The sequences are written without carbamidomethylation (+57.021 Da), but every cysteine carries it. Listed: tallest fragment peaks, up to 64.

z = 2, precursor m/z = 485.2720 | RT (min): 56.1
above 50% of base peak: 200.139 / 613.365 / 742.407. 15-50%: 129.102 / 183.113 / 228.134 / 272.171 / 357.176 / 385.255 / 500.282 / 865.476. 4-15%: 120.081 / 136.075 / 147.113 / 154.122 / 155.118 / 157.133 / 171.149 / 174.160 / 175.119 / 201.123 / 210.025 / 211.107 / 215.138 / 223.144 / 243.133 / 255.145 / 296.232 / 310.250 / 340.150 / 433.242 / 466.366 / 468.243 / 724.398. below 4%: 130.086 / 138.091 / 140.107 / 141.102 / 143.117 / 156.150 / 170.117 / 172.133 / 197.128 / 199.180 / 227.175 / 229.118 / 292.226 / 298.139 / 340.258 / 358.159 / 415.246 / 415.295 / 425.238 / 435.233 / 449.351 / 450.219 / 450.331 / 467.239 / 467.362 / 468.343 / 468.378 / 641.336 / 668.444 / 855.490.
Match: NLELDLPR
Estimated confidence: very strong, 99%
Mods: none; Chemical formula: C42H72N12O14; Calculated mass: 968.5291 Da; Precursor error: +0.4 ppm; Matched intensity: 62%; Backbone bonds with an ion: 7 of 7; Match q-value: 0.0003; Taxon: Candida albicans; Residues whose order the peaks leave open: none
Assigned peaks:
y1+: 175.12
y2+: 272.17
y3+: 385.26
y4+: 500.28
y5+: 613.37
y6+: 742.41
y7+: 855.49
b2+: 228.13
b3+: 357.18
y2-NH3+: 255.15
y6-H2O+: 724.40
b2-NH3+: 211.11
b3-NH3+: 340.15
a2+: 200.14
int(LD-CO): 201.12
int(LE-CO): 215.14
int(LD): 229.12
int(LE): 243.13
int(ELD): 358.16

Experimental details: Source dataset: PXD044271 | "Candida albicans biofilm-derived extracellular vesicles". Sample origin: Candida albicans. Sample details: strain: SC5314; material: biofilm-derived extracellular vesicles; medium: RPMI 1640 with HEPES; time: 48 h biofilm growth. Protein digestion was performed with trypsin. MS used: Q Exactive HF.